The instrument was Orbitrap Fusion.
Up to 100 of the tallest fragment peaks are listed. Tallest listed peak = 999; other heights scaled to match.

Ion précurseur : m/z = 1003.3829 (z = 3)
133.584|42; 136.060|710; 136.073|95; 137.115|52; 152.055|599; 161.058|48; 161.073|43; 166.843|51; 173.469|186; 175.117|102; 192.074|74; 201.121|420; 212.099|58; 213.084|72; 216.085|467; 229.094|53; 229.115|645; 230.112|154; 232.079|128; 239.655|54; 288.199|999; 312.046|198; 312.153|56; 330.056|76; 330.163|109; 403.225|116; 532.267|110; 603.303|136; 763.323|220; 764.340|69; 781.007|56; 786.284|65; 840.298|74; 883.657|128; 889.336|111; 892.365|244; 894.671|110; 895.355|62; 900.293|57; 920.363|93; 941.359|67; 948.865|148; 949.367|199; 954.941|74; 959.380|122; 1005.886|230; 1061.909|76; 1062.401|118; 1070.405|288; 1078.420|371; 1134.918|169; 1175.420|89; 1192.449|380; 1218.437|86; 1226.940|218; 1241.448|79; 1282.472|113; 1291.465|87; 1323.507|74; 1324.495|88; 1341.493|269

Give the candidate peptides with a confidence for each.
VETQS(ph)DEENGRAC(cam)EMNGEEC(cam)AEDLR
Certainty: secure

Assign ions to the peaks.
175.117 y(1) | 201.121 a(2) | 212.099 internal-TQ-18 | 229.115 b(2) | 230.112 internal-TQ | 288.199 y(2) | 312.153 b(3)-18 | 330.163 b(3) | 403.225 y(3) | 532.267 y(4) | 603.303 y(5) | 763.323 y(6) | 892.365 y(7) | 900.293 b(15)-17(2+) | 920.363 y(15)(2+) | 948.865 y(16)(2+) | 949.367 y(16)(2+) 13C | 1005.886 y(17)(2+) | 1061.909 y(18)-17(2+) | 1062.401 y(18)-17(2+) 13C | 1070.405 y(18)(2+) | 1078.420 y(9) | 1134.918 y(19)(2+) | 1175.420 y(10)-17 | 1192.449 y(10) | 1226.940 y(21)-98(2+) | 1323.507 y(11) | 1324.495 y(11) 13C | 1341.493 y(23)-98(2+)

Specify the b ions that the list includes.
b2 and b3.

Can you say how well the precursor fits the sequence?
The calculated m/z is 1003.3828, so the error is +0.1 ppm.